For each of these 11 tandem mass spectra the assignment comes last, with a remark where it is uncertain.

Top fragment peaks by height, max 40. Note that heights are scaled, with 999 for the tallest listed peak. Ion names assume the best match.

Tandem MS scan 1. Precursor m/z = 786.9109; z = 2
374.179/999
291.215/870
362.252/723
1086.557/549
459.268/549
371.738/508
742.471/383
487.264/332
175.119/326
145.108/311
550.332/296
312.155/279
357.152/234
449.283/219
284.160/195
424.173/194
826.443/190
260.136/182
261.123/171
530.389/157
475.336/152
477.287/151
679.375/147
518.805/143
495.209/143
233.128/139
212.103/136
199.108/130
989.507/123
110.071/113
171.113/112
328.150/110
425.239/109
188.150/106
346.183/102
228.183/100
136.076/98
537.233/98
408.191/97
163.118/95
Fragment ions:
y1 291.215
y2 362.252
y3 449.283
y4 550.332
y5 679.375
y6 826.443
y7 989.507
y8 1086.557
b1 260.136
b2 374.179
b3 487.264
b2-NH3 357.152
a2 346.183
a3 459.268
int(PY-CO) 233.128
int(PY) 261.123
int(PYF) 408.191
int(PYFE) 537.233
imm. Y 136.076
cleaved tag 145.108
Sequences that fit:
- [iTRAQ4plex]-N[Deamidated]NIPYFETSAK[iTRAQ4plex]: high
Molecular formula: C66[13C]6H109N15[15N]2O22

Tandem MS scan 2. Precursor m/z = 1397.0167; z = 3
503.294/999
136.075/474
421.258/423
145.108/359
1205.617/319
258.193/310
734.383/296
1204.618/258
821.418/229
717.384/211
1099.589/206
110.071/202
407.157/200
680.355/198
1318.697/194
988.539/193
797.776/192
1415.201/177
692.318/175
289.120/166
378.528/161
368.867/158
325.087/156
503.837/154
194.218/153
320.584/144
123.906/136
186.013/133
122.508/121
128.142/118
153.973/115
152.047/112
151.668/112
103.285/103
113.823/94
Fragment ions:
y4 503.294
y6 717.384
y9 988.539
y11 1204.618
b1 258.193
b2 421.258
b5 734.383
b6 821.418
int(NYE) 407.157
imm. H 110.071
imm. Y 136.075
cleaved tag 145.108
y11 13C 1205.617
Sequences that fit:
- [iTRAQ4plex]-LYPSESYLQNYEVAYPDC[Carbamidomethyl]SPVHLISEASLVDLNTR via the M+2 peak: low
- [iTRAQ4plex]-LYPSESYLQN[Deamidated]YEVAYPDC[Carbamidomethyl]SPVHLISEASLVDLNTR via the M+1 peak: very low

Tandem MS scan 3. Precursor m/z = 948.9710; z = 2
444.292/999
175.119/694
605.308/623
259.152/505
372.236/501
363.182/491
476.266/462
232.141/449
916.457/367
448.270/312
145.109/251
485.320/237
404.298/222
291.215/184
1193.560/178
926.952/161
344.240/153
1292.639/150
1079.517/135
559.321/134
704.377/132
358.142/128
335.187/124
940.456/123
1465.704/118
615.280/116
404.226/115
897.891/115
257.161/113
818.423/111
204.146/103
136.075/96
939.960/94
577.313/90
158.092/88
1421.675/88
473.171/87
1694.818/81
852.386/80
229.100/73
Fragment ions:
y1 175.119
y4 444.292
y5 559.321
y8 916.457
y9 1079.517
y10 1193.560
y11 1292.639
y12 1421.675
b1 232.141
b2 363.182
b3 476.266
b4 605.308
b5 704.377
b6 818.423
y1-NH3 158.092
y2-NH3 257.161
a1 204.146
a2 335.187
a3 448.270
a4 577.313
precursor-H2O++ 939.960
precursor-NH3++ 940.456
int(PM) 229.100
int(PME) 358.142
int(PMEN[Deamidated]) 473.171
imm. Y 136.075
cleaved tag 145.109
Sequences that fit:
- [iTRAQ4plex]-SMLEVNYPMEN[Deamidated]GIVR: very high
Molecular formula: C79[13C]3H133N20[15N]O26S2

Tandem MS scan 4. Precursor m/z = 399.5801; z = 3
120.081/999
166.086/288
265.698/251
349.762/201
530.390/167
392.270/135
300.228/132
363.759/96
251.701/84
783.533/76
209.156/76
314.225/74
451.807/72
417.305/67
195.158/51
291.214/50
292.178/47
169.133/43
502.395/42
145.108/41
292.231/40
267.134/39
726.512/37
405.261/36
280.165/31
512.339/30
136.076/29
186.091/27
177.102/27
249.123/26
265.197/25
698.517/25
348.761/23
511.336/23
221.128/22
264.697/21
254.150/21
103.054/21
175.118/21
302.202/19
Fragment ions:
y1 166.086
y2 267.134
b1 417.305
b1++ 209.156
b2 530.390
b2++ 265.698
b3++ 314.225
b4 726.512
b4++ 363.759
b5 783.533
b5++ 392.270
y2-H2O 249.123
a2 502.395
a4 698.517
int(PVG) 254.150
imm. F 120.081
cleaved tag 145.108
Sequences that fit:
- [iTRAQ4plex]-K[iTRAQ4plex]LPVGFTF: very high
Molecular formula: C54[13C]6H93N11[15N]2O12

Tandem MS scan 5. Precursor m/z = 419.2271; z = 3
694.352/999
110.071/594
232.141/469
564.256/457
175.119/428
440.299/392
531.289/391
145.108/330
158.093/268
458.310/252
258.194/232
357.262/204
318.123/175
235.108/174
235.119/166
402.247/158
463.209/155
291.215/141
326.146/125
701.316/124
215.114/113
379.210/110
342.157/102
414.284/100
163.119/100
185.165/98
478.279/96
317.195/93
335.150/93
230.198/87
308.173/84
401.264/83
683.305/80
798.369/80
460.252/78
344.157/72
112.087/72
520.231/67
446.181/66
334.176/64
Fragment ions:
y1 175.119
y2 335.150
y3 463.209
y4 564.256
y5 701.316
y6 798.369
b1 258.194
b2 357.262
b3 458.310
y1-NH3 158.093
y2-NH3 318.123
y3-NH3 446.181
y5-H2O 683.305
y5-H2O++ 342.157
b3-H2O 440.299
a1 230.198
int(PH) 235.119
imm. H 110.071
imm. R-NH3 112.087
cleaved tag 145.108
Sequences that fit:
- [iTRAQ4plex]-LVTPHTQC[Carbamidomethyl]R: very high
Molecular formula: C50[13C]3H90N17[15N]O15S

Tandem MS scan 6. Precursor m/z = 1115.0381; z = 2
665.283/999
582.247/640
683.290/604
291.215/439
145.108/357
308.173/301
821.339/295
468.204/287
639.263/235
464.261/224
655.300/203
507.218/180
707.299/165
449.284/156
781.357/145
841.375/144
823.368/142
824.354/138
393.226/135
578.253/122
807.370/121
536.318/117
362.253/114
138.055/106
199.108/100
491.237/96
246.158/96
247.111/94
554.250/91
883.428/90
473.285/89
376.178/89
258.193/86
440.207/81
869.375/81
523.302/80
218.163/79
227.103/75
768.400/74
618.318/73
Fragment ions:
y1 291.215
y2 362.253
y3 449.284
y4 536.318
y6 768.400
y7 883.428
b1 246.158
b2 393.226
b3 464.261
a1 218.163
cleaved tag 145.108
Sequences that fit:
- [iTRAQ4plex]-TFAPN[Deamidated]SSVNPWDTMSSAK[iTRAQ4plex]: low
- [iTRAQ4plex]-TFAPNSSVN[Deamidated]PWDTMSSAK[iTRAQ4plex]: very low

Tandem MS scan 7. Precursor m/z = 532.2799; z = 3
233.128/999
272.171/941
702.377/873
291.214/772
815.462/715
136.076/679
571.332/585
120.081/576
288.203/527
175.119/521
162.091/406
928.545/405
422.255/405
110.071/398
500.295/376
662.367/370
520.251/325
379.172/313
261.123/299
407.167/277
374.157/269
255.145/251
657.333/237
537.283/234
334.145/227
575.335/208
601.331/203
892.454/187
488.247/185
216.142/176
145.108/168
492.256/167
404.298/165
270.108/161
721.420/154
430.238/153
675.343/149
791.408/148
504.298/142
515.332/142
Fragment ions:
y1 175.119
y2 288.203
y5 575.335
y6 662.367
y7 791.408
y8 892.454
b3 500.295
b4 571.332
b5 702.377
cleaved tag 145.108
Sequences that fit:
- [iTRAQ4plex]-LQNAMTESGVMLR via the M+1 peak: very high
Molecular formula: C63[13C]3H116N19[15N]O21S2

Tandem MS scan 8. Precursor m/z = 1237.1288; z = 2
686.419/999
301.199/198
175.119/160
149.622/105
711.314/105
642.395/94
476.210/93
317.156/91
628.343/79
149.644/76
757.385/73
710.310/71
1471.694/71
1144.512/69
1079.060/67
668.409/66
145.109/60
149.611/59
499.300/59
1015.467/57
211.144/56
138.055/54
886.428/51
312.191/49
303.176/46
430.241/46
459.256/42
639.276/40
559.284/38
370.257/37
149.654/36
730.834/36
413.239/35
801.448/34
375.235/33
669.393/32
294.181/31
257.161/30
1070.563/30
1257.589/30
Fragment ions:
y1 175.119
y3 375.235
y7 801.448
y17++ 1079.060
b2 317.156
b10++ 730.834
y2-NH3 257.161
y4-NH3 459.256
int(PL) 211.144
int(PLT-H2O) 294.181
int(PLT) 312.191
int(PK[iTRAQ4plex]) 370.257
int(PLTT) 413.239
int(PK[iTRAQ4plex]E) 499.300
int(PK[iTRAQ4plex]EE) 628.343
int(PK[iTRAQ4plex]EEE) 757.385
int(PK[iTRAQ4plex]EEEE) 886.428
cleaved tag 145.109
Sequences that fit:
- [iTRAQ4plex]-GDPK[iTRAQ4plex]EEEEEELVDPLTTVR: high
Molecular formula: C100[13C]6H173N25[15N]2O40

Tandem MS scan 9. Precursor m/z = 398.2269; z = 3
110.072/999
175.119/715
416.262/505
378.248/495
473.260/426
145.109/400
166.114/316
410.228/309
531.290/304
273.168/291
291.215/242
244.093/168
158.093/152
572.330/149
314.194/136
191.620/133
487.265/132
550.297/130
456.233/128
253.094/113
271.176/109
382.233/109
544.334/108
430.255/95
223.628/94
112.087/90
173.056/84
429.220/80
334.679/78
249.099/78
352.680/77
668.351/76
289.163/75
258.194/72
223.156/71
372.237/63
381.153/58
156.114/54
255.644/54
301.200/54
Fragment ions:
y1 175.119
y4 416.262
y5 531.290
y6 668.351
y6++ 334.679
b1 273.168
b2 410.228
y1-NH3 158.093
y2-NH3 271.176
a2 382.233
int(DG) 173.056
int(DGA) 244.093
int(HD) 253.094
int(HDGA) 381.153
imm. H 110.072
imm. R-NH3 112.087
cleaved tag 145.109
Sequences that fit:
- [iTRAQ4plex]-QHIHDGALR via the M+2 peak: high
Molecular formula: C48[13C]3H83N18[15N]O14

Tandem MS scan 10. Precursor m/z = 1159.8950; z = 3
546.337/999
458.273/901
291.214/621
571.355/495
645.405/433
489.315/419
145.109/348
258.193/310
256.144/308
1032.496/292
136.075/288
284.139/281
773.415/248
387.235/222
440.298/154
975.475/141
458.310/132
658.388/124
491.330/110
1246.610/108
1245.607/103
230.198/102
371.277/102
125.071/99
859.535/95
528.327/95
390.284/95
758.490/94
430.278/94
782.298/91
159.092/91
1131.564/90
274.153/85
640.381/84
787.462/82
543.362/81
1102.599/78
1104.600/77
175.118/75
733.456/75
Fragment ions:
y1 291.214
y3 489.315
y4 546.337
y5 645.405
y6 758.490
y7 859.535
b1 258.193
b2 387.235
b3 458.273
b4 571.355
b5 658.388
b6 773.415
b8 975.475
b9 1032.496
b10 1131.564
b11 1245.607
y4-H2O 528.327
y9-H2O 1102.599
b5-H2O 640.381
a1 230.198
a4 543.362
int(PW-CO) 256.144
int(PW) 284.139
imm. Y 136.075
imm. W 159.092
cleaved tag 145.109
b11 13C 1246.610
Sequences that fit:
- [iTRAQ4plex]-IEAISDSDGVNYPWYGNTTETC[Carbamidomethyl]TIVGPTK[iTRAQ4plex] via the M+1 peak: moderate
- [iTRAQ4plex]-IEAISDSDGVNYPWYGN[Deamidated]TTETC[Carbamidomethyl]TIVGPTK[iTRAQ4plex]: very low

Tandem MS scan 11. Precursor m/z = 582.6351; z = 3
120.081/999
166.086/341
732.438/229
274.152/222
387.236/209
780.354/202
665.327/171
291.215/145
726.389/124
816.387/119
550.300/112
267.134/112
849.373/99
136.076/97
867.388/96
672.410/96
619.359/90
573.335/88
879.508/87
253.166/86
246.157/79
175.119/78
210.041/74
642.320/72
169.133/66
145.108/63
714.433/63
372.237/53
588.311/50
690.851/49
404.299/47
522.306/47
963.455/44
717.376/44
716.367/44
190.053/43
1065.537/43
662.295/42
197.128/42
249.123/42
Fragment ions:
y1 166.086
y2 267.134
y5 619.359
y6 732.438
y7 879.508
b1 274.152
b2 387.236
b3 550.300
b4 665.327
b5 780.354
b6 867.388
b9++ 642.320
b10++ 690.851
y2-H2O 249.123
y6-H2O 714.433
b6-H2O 849.373
a1 246.157
a3 522.306
int(PV-CO) 169.133
int(PV) 197.128
imm. F 120.081
imm. Y 136.076
cleaved tag 145.108
Sequences that fit:
- [iTRAQ4plex]-EIYDDSFIRPVTF: very high
Molecular formula: C79[13C]3H120N17[15N]O24

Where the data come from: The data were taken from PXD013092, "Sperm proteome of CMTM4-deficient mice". Organism of origin: Mus musculus. Proteins were cut into peptides with trypsin. What were the spectra measured on? Q Exactive.